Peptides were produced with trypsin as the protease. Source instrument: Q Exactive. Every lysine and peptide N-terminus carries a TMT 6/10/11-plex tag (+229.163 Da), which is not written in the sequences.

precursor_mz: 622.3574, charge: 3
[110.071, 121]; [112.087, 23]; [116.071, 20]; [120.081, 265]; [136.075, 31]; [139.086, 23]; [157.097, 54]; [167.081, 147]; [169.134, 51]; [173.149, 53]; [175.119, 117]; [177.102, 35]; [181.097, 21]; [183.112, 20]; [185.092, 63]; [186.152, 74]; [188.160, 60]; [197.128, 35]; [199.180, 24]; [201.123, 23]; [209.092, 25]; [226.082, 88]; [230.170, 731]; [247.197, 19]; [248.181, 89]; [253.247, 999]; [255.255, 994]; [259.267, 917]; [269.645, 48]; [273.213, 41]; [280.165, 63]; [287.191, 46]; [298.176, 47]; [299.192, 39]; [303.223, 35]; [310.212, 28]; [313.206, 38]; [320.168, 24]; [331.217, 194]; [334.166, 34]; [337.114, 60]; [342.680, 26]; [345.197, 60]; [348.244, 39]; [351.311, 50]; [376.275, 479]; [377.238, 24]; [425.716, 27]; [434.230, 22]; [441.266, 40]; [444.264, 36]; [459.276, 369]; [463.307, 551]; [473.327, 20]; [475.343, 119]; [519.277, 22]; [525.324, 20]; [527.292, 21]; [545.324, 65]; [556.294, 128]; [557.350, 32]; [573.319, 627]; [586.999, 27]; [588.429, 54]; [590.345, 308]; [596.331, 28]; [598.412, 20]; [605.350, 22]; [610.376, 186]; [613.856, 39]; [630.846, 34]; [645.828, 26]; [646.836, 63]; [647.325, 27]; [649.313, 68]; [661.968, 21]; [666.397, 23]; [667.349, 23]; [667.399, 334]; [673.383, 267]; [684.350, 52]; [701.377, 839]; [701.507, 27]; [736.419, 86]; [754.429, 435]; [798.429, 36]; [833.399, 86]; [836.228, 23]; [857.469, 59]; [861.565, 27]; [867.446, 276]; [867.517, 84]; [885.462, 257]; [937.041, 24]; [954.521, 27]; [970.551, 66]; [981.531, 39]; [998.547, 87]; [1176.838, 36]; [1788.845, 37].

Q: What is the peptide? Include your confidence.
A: TQNQPSLLSGFSK
Estimated confidence: 99%
Next best: none

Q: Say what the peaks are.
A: 120.081 immonium F; 157.097 int(PS-CO); 167.081 int(PS-H2O); 183.112 int(SL-H2O); 185.092 int(PS); 201.123 int(SL); 230.170 whole tag; 280.165 int(PSL-H2O); 298.176 int(PSL); 303.223 a1; 331.217 b1; 376.275 y1; 441.266 b2-H2O; 459.276 b2; 463.307 y2; 545.324 a3; 556.294 b3-NH3; 573.319 b3; 610.376 y3; 667.399 y4; 673.383 a4; 684.350 b4-NH3; 701.377 b4; 736.419 y5-H2O; 754.429 y5; 798.429 b5; 857.469 a6; 867.446 b6-H2O; 867.517 y6; 885.462 b6; 970.551 a7; 998.547 b7

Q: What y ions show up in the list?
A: y1, y2, y3, y4, y5 and y6.

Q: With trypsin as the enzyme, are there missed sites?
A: Zero missed sites.

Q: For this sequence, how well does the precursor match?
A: The calculated m/z is 622.3559, so the error is +2.3 ppm.

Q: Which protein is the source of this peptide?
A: Cupin type-1 domain-containing protein (KIW84_033460, A0A9D5B356, Pisum sativum), residues 163 to 175 (other genes whose proteins hold it: 7).